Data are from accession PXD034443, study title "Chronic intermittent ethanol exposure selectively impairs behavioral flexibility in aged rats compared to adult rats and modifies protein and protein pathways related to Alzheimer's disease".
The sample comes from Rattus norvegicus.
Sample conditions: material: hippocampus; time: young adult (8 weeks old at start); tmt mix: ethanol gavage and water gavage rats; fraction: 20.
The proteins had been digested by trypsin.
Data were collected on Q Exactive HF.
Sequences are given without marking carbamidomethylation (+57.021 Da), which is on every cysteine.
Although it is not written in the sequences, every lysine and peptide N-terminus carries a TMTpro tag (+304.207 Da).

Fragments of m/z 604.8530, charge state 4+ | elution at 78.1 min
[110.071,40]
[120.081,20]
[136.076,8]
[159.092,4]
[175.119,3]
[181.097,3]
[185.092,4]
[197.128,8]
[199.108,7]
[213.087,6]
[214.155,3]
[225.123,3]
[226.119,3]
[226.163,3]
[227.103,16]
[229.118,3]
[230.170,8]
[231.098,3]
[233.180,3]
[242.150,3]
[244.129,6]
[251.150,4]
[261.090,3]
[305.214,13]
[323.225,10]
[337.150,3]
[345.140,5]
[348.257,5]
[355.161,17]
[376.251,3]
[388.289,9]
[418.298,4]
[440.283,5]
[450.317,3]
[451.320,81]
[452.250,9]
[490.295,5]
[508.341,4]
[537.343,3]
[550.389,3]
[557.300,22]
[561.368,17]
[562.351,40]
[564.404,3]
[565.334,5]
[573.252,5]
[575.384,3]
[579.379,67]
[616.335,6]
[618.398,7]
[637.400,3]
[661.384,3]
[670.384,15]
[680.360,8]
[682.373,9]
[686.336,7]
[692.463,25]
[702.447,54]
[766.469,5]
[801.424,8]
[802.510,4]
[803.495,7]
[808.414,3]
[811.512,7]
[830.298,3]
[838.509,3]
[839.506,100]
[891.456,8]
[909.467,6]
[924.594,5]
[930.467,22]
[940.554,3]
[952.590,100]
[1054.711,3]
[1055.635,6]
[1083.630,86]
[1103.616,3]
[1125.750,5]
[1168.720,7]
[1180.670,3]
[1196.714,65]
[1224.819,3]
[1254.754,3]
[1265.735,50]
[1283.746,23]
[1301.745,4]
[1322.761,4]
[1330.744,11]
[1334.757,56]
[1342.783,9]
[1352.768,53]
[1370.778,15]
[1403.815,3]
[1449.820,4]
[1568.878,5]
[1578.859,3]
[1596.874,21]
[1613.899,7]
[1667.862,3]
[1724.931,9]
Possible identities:
#1 ANIVHLMLSSPEQIQK	99%
Monoisotopic mass: 2415.3805 Da
Precursor mass error: +1.0 ppm
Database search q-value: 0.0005
From protein: Exportin-2 (Cse1l, A0ABK0L107)
Location: 94-109
Observed mass: 2415.383 Da
Stretches of unproven order: I3-V4, P11-E12
Peak identities:
y1	451.320
y1++	226.163
y2	579.379
y3	692.463
b1	376.251
b2	490.295
b4	702.447
b5	839.506
b6	952.590
b7	1083.630
b8	1196.714
b9	1283.746
b10	1370.778
b12	1596.874
b13	1724.931
y2-H2O	561.368
y2-NH3	562.351
y4-H2O	802.510
y4-NH3	803.495
b9-H2O	1265.735
b10-H2O	1352.768
b11-H2O	1449.820
b12-H2O	1578.859
a1	348.257
a3	575.384
a5	811.512
a6	924.594
a7	1055.635
a8	1168.720
a10	1342.783
a12	1568.878
internal-SP	185.092
internal-PE-CO	199.108
internal-QI-CO	214.155
internal-PE	227.103
internal-QI	242.150
internal-HL	251.150
internal-PEQ-H2O	337.150
internal-PEQ	355.161
immonium H	110.071
cleaved tag	305.214